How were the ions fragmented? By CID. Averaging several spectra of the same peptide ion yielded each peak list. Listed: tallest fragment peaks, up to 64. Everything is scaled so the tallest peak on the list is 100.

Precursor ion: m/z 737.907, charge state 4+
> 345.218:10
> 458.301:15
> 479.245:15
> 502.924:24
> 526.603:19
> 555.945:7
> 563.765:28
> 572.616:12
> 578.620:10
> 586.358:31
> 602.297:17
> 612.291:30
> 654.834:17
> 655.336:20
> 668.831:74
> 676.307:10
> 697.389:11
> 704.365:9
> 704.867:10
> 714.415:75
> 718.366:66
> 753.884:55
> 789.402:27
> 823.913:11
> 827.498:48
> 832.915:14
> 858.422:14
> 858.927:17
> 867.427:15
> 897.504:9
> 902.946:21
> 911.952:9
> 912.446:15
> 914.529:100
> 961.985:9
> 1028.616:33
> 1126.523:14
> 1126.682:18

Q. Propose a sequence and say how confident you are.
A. {"GGHAAGPQHVVDPIVAASSAVLSLQQLVAR": 0.99}

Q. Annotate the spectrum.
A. {"345.218": "y3", "458.301": "y4", "479.245": "b15^3", "502.924": "b16^3", "526.603": "b17^3", "563.765": "b12^2", "586.358": "y5", "612.291": "b13^2", "668.831": "b14^2", "676.307": "b8", "697.389": "y6-NH3", "714.415": "y6", "718.366": "b15^2", "753.884": "b16^2", "789.402": "b17^2", "823.913": "b18-H2O^2", "827.498": "y7", "832.915": "b18^2", "867.427": "b19-H2O^2", "897.504": "y8-NH3", "902.946": "b20-H2O^2", "911.952": "b20^2", "912.446": "b20^2 M+1", "914.529": "y8", "1126.523": "b12", "1126.682": "y10"}

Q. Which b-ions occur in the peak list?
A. b8, b12, b13, b14, b15, b16, b17, b18 and b20.

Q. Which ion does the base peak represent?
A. At m/z 914.529: y8, corresponding to the last 8 residues (SLQQLVAR), charge 1+.

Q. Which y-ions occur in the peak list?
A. y3, y4, y5, y6, y7, y8 and y10.

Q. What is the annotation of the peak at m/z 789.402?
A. m/z 789.402 is assigned as b17^2, that is, the first 17 residues (GGHAAGPQHVVDPIVAA), charge 2+.